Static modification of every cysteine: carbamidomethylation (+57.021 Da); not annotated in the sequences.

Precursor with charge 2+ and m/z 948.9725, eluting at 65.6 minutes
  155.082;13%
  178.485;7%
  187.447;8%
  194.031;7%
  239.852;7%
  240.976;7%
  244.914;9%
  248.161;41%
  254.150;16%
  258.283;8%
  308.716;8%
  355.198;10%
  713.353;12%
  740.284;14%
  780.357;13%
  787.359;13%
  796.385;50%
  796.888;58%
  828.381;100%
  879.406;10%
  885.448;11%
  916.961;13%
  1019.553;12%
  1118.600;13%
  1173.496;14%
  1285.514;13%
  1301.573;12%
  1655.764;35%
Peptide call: KLPGVTQTEVGYM(+15.99)GGDTK
Estimated confidence: 60%
Other contenders: none
Labelled peaks:
- 248.161: y2
- 254.150: internal-PGV
- 355.198: internal-PGVT
- 780.357: y8-64
- 796.385: y16-64^2+
- 796.888: y16-64^2+ isotope
- 828.381: y16^2+
- 1173.496: y11
- 1301.573: y12
- 1655.764: y16

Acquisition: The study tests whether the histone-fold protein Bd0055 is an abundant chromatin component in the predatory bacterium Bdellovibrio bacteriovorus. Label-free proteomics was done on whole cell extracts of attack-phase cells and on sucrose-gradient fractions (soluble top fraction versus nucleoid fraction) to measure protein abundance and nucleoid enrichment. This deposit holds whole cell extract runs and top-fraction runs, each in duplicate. Sample conditions: organism: Bdellovibrio bacteriovorus; material: cells; extract: whole cell extract; method: Q Exactive, HCD, 120 min gradient. The sample was digested using trypsin. Precursors were fragmented using HCD.